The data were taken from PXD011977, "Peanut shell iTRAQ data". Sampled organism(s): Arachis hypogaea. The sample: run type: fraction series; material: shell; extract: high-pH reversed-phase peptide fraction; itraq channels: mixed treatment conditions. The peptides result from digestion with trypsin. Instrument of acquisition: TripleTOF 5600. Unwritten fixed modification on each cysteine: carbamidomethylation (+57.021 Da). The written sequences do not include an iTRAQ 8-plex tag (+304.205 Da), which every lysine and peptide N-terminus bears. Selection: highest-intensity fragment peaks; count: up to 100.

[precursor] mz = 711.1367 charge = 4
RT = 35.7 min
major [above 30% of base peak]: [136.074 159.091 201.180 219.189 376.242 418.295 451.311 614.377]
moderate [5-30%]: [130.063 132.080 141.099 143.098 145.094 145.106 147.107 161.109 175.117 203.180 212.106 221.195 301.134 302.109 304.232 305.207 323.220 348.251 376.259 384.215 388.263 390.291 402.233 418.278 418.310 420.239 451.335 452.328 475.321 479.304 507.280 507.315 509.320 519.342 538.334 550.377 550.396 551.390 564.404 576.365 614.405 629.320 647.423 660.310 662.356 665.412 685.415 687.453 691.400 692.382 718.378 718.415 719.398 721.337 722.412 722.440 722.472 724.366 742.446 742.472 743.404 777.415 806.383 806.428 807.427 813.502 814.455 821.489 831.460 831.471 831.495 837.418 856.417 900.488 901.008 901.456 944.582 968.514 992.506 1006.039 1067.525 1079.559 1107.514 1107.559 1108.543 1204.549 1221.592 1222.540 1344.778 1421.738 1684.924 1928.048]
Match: AMPNILMLRPADGNETAGAYK (confidence 99%)
Modifications: only the fixed ones
Calculated monoisotopic mass: 2840.5138 Da
Precursor error: +1.4 ppm
Share of listed intensity explained: 24%
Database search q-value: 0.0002
Neutral mass: 2840.518 Da
Residues the ladder does not order: P3-N4, L6-R9, P10-D12, N14-A17
Fragment ions: 136.074 = imm Y, 348.251 = a(1), 376.242 = b(1), 451.311 = y(1), 479.304 = a(2), 507.280 = b(2), 614.377 = y(2), 685.415 = y(3), 718.378 = b(4), 742.446 = y(4), 814.455 = b(12)(2+), 831.471 = b(5), 1006.039 = y(16)(2+), 1344.778 = b(9), 1684.924 = b(13)